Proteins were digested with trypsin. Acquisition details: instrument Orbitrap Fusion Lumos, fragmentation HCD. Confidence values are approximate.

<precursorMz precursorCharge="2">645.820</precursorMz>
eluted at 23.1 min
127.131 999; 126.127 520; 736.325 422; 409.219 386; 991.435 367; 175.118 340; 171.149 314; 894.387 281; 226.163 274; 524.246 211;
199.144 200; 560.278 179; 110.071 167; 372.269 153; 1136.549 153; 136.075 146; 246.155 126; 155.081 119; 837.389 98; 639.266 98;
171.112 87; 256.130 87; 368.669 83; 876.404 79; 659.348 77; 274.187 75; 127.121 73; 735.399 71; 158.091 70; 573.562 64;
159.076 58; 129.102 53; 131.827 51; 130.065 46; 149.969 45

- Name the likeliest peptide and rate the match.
  VVTPGTPDDAYR (very strong, 99%)

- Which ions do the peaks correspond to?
  136.075	Y immonium
155.081	internal-PG
158.091	y1-NH3
159.076	internal-GT
171.149	a2
175.118	y1
199.144	b2
256.130	internal-TPG
368.669	y6^2
409.219	y3
524.246	y4
639.266	y5
736.325	y6
837.389	y7
894.387	y8
991.435	y9

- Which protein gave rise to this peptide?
  Alpha-ketoacid dehydrogenase subunit beta (KCV87_30440, A0AA45LF14), residues 140 to 151.

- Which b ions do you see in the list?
  b2.

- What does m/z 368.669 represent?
  That's y6^2 at m/z 368.669, in other words the last 6 residues (PDDAYR), charge 2+.